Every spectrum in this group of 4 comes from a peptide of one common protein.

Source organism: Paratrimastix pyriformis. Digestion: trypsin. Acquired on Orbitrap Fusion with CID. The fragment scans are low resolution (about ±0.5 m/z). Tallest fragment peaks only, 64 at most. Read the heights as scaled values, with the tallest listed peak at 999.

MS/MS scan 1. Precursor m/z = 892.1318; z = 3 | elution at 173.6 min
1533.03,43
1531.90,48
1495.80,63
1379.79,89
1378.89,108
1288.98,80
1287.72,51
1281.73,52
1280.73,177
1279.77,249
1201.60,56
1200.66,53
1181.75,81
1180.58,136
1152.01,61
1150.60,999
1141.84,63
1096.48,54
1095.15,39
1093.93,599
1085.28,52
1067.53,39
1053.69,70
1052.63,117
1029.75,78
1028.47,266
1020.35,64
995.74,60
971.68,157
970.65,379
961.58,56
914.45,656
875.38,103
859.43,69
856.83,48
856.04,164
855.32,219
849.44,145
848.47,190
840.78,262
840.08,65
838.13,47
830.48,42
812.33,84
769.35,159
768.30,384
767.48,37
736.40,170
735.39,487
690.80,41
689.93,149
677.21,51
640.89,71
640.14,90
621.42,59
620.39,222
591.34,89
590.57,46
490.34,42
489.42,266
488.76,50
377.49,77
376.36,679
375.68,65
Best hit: (tmt)-M(ox)YDISPDLVVDEGFIDMLK(tmt) (high)
Assigned peaks:
mz,ion
376.36,y1
1093.93,b17(2+)
735.39,y4
768.30,b4
970.65,b15(2+)
489.42,y2
1028.47,b16(2+)
840.78,b13(2+)
1279.77,b9
620.39,y3
855.32,b5
848.47,y5
1280.73,b9+i
736.40,y4+i
769.35,b4+i
1180.58,b8
1052.63,y7
1378.89,b10
640.14,y9-H2O(2+) or b9(2+)
1379.79,b10+i
812.33,b12(2+)
377.49,y1+i
1053.69,y7+i
995.74,y6
621.42,y3+i
961.58,b15-H2O(2+)
490.34,y2+i
830.48,y5-H2O
1067.53,b7

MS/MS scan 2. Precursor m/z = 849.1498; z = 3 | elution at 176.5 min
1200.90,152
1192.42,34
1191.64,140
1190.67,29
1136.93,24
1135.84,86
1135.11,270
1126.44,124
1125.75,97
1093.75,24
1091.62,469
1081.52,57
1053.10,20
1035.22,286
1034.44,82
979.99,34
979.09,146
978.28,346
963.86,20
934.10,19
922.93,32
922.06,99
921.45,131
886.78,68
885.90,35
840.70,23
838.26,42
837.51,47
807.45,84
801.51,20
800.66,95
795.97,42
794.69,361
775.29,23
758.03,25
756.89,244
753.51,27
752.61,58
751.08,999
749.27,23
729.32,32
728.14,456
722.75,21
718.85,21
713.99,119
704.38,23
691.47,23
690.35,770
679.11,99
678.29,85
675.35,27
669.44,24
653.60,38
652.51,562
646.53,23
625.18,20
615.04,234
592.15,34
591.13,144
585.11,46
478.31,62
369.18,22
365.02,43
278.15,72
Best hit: (tmt)-SK(tmt)PEGIATLAADSAAILLSMQ (high)
Assigned peaks:
mz,ion
1091.62,b18(2+)
978.28,b16(2+)
1135.11,b19(2+)
591.13,y5
1191.64,b20-NH3(2+) or b20-H2O(2+)
921.45,b15(2+)
713.99,b10(2+)
1125.75,b19-H2O(2+)
678.29,b9(2+)
807.45,b12(2+)
1034.44,b17(2+)
278.15,y2
478.31,y4
365.02,y3
592.15,y5+i
1190.67,y12
704.38,y6
646.53,a2
775.29,y7

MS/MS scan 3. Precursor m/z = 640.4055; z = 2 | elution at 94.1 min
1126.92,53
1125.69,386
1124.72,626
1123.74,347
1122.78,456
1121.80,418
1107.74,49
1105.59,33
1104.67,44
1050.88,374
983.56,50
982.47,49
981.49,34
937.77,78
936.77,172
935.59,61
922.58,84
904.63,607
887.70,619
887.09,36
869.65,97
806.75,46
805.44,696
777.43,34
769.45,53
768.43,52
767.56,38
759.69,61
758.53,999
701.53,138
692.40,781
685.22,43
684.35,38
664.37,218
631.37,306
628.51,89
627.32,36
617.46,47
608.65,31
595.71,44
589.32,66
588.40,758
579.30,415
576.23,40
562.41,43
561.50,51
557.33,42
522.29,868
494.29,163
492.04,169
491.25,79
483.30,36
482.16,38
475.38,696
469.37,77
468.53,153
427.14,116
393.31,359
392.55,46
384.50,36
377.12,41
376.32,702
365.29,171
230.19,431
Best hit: (tmt)-YEGIIVK(tmt) (high)
Assigned peaks:
mz,ion
758.53,y5
522.29,b2
692.40,b4
588.40,y3
376.32,y1
805.44,b5
475.38,y2
887.70,y6
904.63,b6
579.30,b3
393.31,b1
631.37,p-H2O(2+)
664.37,a4
365.29,a1
494.29,a2
701.53,y4
869.65,y6-H2O
589.32,y3+i
759.69,y5+i

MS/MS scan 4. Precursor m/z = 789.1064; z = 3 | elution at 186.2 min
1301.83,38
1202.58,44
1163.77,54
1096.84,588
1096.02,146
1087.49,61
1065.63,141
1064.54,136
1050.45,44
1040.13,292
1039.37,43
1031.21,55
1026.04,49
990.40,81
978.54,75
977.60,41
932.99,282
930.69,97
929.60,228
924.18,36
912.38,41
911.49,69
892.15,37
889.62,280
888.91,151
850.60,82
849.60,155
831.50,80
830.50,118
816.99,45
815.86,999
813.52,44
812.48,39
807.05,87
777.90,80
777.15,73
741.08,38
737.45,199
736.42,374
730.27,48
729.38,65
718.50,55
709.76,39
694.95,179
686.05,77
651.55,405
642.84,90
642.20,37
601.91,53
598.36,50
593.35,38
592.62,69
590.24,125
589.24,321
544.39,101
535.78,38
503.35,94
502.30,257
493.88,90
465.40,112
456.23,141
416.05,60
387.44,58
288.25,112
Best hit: (tmt)-IIAAMTVGTDVSQLFSDVIR (high)
Assigned peaks:
mz,ion
815.86,b14(2+)
651.55,b11(2+)
736.42,y6
589.24,y5
932.99,b16(2+)
502.30,y4
929.60,b7
737.45,y6+i
694.95,b12(2+)
849.60,y7
888.91,b15(2+)
1096.02,b19(2+)
456.23,b2
1064.54,y9
590.24,y5+i
830.50,b6
465.40,b7(2+)
288.25,y2
544.39,b9(2+)
930.69,b7+i
503.35,y4+i
493.88,b8(2+)
642.84,b11-H2O(2+) or b11-NH3(2+)
850.60,y7+i
990.40,b17(2+)
686.05,b12-H2O(2+)
729.38,b5
1163.77,y10
601.91,b10(2+)
598.36,b4
1202.58,b10
977.60,y8
812.48,b6-H2O
1301.83,b11

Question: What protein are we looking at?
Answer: Adaptor protein complex 1/2 (AP-1/2) (PAPYR_2423, A0ABQ8UQC8).

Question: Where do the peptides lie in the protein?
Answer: IIAAMTVGTDVSQLFSDVIR (38-57), MYDISPDLVVDEGFIDMLK (149-167), YEGIIVK (426-432), SKPEGIATLAADSAAILLSMQ (915-935).

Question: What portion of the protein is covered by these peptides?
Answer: The coverage comes to 67 of 935 residues, or 7%.